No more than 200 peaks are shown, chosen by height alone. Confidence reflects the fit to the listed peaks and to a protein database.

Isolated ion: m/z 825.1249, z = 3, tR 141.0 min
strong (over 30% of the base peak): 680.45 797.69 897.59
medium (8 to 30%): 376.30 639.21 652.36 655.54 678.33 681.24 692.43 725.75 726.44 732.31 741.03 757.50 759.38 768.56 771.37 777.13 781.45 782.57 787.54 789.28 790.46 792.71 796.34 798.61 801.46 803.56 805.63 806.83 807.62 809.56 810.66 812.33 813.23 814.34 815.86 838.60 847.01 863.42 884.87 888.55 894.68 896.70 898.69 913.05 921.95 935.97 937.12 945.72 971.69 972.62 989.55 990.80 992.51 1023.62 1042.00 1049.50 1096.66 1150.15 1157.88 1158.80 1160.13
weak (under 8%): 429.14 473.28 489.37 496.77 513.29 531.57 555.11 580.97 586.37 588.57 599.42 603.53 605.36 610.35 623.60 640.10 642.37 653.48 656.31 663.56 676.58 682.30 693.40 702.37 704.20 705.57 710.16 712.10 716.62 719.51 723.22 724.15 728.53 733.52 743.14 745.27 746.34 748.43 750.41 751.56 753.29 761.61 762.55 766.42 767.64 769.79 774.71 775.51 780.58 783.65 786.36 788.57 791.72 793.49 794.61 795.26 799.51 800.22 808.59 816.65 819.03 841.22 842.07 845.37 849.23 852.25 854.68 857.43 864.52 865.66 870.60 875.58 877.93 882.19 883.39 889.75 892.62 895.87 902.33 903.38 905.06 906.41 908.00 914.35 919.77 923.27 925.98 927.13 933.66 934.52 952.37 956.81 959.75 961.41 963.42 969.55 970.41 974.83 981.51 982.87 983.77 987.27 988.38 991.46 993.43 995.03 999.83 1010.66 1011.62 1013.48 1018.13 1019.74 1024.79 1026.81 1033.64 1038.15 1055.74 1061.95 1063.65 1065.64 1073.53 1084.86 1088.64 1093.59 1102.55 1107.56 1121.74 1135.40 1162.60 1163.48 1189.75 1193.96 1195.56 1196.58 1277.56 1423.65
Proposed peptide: [TMT6plex]-M[Oxidation]SVQ[Deamidated]PTVSLGGFEITPPVVLR (confidence 95%)
Modifications: a TMT 6/10/11-plex tag on the N-terminus, oxidation on M1 and deamidation on Q4 | Share of listed intensity explained: 24% | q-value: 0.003 | Protein: Nucleophosmin (NPM1, P06748) | Residues: 81-101 | Taxon: Homo sapiens | Neutral mass: 2472.353 Da
Annotated peaks: y6 (680.45) | y7 +T (781.45) | y8 +I (894.68) | y9 +E (1023.62) | y15^2+ (792.71) | y20^2+ (1049.50) | b4 (692.43) | b5 +P (789.28) | b7 +TV (989.55) | b9 +SL (1189.75) | b11^2+ +GG (652.36) | b13^2+ +FE (790.46) | b14^2+ +I (847.01) | b15^2+ +T (897.59) | b20^2+ (1150.15) | b5-H2O (771.37) | b4 iso1 (693.40) | y7 iso1 (782.57) | y8 iso1 (895.87) | y9 iso1 (1024.79)

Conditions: This sample is of Homo sapiens origin. The proteins underwent trypsin digestion. The peptide ions were fragmented by CID; the mass spectrometer was Orbitrap Fusion Lumos. Fragment masses are of low resolution, good to about 0.5 m/z.